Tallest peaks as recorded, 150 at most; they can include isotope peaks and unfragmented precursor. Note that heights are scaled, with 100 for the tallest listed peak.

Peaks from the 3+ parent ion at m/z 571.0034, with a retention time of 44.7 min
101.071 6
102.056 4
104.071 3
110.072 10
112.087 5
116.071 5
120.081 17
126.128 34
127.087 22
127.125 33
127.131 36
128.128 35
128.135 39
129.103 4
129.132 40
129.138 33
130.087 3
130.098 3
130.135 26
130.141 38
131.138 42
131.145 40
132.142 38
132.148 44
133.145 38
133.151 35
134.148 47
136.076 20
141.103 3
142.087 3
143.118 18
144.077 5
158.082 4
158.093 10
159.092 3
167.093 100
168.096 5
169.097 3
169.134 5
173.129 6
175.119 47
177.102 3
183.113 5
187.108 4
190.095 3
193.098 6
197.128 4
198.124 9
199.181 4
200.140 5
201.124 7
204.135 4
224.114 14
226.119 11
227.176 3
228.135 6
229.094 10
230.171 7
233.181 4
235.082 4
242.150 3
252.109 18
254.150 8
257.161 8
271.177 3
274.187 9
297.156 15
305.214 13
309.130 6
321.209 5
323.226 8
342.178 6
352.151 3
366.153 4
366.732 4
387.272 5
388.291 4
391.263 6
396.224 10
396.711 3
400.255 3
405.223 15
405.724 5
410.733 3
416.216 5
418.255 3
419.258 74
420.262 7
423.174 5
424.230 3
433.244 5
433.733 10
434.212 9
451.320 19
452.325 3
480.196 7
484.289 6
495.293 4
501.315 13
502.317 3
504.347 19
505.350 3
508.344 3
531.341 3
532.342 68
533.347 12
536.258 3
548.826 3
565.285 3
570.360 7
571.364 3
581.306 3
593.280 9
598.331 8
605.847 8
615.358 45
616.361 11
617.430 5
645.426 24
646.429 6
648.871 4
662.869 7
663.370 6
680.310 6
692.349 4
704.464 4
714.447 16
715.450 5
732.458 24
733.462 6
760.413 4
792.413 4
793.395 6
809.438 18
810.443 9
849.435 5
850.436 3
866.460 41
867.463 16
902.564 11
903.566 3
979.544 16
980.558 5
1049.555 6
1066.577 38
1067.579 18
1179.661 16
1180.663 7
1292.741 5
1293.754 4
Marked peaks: [(110.072, "immonium H"), (112.087, "immonium R-NH3"), (126.128, "reporter ion"), (127.125, "reporter ion"), (127.131, "reporter ion"), (128.128, "reporter ion"), (128.135, "reporter ion"), (129.132, "reporter ion"), (129.138, "reporter ion"), (130.135, "reporter ion"), (130.141, "reporter ion"), (131.138, "reporter ion"), (131.145, "reporter ion"), (132.142, "reporter ion"), (132.148, "reporter ion"), (133.145, "reporter ion"), (133.151, "reporter ion"), (134.148, "reporter ion"), (158.093, "y1-NH3"), (173.129, "LS-CO internal"), (175.119, "y1"), (183.113, "LS-H2O internal"), (199.181, "LL-CO internal"), (200.140, "NI-CO internal"), (201.124, "LS internal"), (224.114, "GH(cam)-CO internal"), (227.176, "LL internal"), (228.135, "NI internal"), (229.094, "NN internal"), (252.109, "GH(cam) internal"), (257.161, "y2-NH3"), (274.187, "y2"), (305.214, "tag ion"), (309.130, "H(cam)N internal"), (342.178, "NNI internal"), (366.153, "GH(cam)N internal"), (387.272, "y3"), (391.263, "a1"), (396.711, "y6-NH3++"), (405.223, "y6++"), (405.724, "y6++ isotope"), (419.258, "b1"), (420.262, "b1 isotope"), (423.174, "H(cam)NN internal"), (433.733, "y7++"), (480.196, "GH(cam)NN internal"), (484.289, "y4-NH3"), (501.315, "y4"), (502.317, "y4 isotope"), (504.347, "a2"), (505.350, "a2 isotope"), (532.342, "b2"), (533.347, "b2 isotope"), (536.258, "H(cam)NNI internal"), (548.826, "b7++"), (598.331, "y5-NH3"), (605.847, "b8++"), (615.358, "y5"), (616.361, "y5 isotope"), (617.430, "a3"), (645.426, "b3"), (646.429, "b3 isotope"), (662.869, "b9++"), (663.370, "b9++ isotope"), (704.464, "a4"), (714.447, "b4-H2O"), (715.450, "b4-H2O isotope"), (732.458, "b4"), (733.462, "b4 isotope"), (792.413, "y6-NH3"), (809.438, "y6"), (810.443, "y6 isotope"), (849.435, "y7-NH3"), (850.436, "y7-NH3 isotope"), (866.460, "y7"), (867.463, "y7 isotope"), (902.564, "b6"), (903.566, "b6 isotope"), (979.544, "y8"), (1049.555, "y9-NH3"), (1066.577, "y9"), (1067.579, "y9 isotope"), (1179.661, "y10"), (1180.663, "y10 isotope"), (1292.741, "y11"), (1293.754, "y11 isotope")]
Interpretation: (tmtpro)-NLLSLGH(cam)NNIVR
Confidence: 90%
Close rivals: none
PTMs: a TMTpro tag on the N-terminus and carbamidomethylation on H7; Precursor error: +1.3 ppm; Explained intensity: 75%; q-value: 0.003; From protein: Cleavage stimulation factor subunit 1 (CSTF1, Q05048); Location: 390-401; Observed mass: 1709.988 Da

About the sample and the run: Species sampled: Homo sapiens. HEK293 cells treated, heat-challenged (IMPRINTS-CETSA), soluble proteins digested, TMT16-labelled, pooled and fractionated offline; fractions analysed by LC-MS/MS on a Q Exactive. Recorded for this sample: strain: HEK293; material: cells; fraction: 18. The protein sample was treated with trypsin for digestion. Mass spectrometer: Q Exactive. Fragmentation method: HCD.